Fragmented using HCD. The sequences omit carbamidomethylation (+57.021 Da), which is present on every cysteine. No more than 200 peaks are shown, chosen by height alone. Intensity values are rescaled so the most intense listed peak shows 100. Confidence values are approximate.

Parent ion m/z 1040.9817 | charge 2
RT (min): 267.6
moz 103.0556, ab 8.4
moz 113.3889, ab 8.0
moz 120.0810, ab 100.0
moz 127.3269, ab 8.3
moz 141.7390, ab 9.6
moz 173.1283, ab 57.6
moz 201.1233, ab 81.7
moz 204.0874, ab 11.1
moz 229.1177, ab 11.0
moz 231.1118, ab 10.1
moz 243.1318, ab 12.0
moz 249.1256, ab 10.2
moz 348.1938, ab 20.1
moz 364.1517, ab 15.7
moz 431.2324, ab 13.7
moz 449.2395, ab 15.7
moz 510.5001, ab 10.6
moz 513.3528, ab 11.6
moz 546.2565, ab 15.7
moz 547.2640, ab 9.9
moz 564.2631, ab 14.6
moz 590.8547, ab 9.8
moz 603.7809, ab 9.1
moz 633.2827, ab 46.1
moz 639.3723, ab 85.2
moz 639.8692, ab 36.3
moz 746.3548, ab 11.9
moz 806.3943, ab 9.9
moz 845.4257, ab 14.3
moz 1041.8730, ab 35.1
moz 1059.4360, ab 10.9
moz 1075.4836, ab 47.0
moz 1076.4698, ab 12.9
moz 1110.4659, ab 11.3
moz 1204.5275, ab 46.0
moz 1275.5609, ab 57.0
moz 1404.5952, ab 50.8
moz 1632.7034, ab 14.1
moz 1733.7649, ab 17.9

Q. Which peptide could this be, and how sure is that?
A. SLFTDLEAEN[+0.9840]DVLHCVAF (prob. 0.99)

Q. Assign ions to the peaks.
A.
m/z 120.0810: imm. F
m/z 201.1233: b2
m/z 173.1283: a2
m/z 1275.5609: y11
m/z 1404.5952: y12
m/z 1075.4836: y9
m/z 633.2827: y5
m/z 1204.5275: y10
m/z 348.1938: b3
m/z 1733.7649: y15
m/z 546.2565: b5-H2O
m/z 364.1517: internal FTD
m/z 449.2395: b4
m/z 564.2631: b5
m/z 845.4257: y7
m/z 1632.7034: y14
m/z 431.2324: b4-H2O
m/z 243.1318: internal LE
m/z 746.3548: y6
m/z 229.1177: internal DL
m/z 547.2640: b5-H2O isotope
m/z 806.3943: b7

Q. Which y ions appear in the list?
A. y5, y6, y7, y9, y10, y11, y12, y14 and y15.

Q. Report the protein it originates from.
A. Alpha-2-macroglobulin (A2M, P01023), residues 72 to 89.